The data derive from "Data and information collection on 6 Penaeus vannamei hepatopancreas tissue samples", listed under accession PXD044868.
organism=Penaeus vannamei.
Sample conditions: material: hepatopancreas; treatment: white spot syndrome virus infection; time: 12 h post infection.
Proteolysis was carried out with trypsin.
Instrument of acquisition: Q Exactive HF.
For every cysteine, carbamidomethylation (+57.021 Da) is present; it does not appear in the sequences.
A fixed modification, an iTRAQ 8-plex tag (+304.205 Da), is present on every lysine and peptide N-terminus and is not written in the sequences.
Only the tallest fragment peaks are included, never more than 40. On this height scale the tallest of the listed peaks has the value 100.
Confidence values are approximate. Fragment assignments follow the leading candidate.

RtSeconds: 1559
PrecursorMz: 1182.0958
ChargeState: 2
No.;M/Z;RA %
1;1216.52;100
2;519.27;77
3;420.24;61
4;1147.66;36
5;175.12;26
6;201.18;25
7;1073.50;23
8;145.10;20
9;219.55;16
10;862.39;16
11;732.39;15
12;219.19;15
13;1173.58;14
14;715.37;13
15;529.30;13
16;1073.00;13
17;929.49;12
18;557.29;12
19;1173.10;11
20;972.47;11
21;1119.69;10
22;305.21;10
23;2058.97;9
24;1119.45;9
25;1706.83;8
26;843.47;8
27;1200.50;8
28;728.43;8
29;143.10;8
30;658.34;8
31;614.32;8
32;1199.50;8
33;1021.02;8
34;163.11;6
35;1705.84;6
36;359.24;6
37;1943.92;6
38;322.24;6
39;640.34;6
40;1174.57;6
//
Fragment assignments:
mz,ion
175.12,y1
359.24,y3
420.24,b1
519.27,y4
529.30,a2
557.29,b2
640.34,b3-H2O
658.34,b3
715.37,b4
728.43,int HTGK
862.39,y7
972.47,y14++
1147.66,b5
1173.10,prec-H2O++
1173.58,prec-NH3++
1199.50,y10-NH3
1200.50,y10-NH3 isotope
1216.52,y10
1705.84,y12
1706.83,y12 isotope
2058.97,b13-NH3
Leading candidate: DHTGKPPCPMDCAIR
Confidence in the match: 99%
PTMs: only the fixed ones | Calculated monoisotopic mass: 2362.1806 Da | Precursor mass error: -1.5 ppm | Explained intensity: 67% | From protein: Pacifastin light chain (C7M84_012148, A0A423SZH0) | Measured neutral mass: 2362.177 Da